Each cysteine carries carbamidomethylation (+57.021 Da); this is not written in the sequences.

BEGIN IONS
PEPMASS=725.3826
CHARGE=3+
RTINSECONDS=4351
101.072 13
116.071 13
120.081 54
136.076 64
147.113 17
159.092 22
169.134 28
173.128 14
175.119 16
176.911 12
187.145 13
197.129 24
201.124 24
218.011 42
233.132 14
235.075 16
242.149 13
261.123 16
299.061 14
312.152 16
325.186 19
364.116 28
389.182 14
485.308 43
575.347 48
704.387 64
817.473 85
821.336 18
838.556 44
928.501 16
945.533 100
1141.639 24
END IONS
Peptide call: M(ox)SELQVTLDPVQLESSLLR
Assignment confidence: fairly confident, 90%
Modifications: oxidation on M1
Molecular formula: C93H160N24O33S
Error: -1.9 ppm
From protein: Microtubule-actin cross-linking factor 1, isoforms 1/2/3/4 (Macf1, Q9QXZ0)
Taxon: Mus musculus
Precursor neutral mass: 2173.126 Da
Annotated peaks: 101.072 = immonium Q; 169.134 = int PV-CO; 173.128 = int VT-CO; 175.119 = y1; 197.129 = int PV; 201.124 = int VT; 235.075 = b2; 242.149 = int LQ; 312.152 = int DPV; 325.186 = int PVQ; 364.116 = b3; 575.347 = y5; 704.387 = y6; 817.473 = y7; 928.501 = y8-NH3; 945.533 = y8; 1141.639 = y10

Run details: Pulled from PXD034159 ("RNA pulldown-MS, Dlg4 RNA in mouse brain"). Source organism: Mus musculus. Conditions of this sample: material: brain lysate; extract: RNA pulldown eluate (biotin elution). The protease here was trypsin. Data acquired on Q Exactive HF.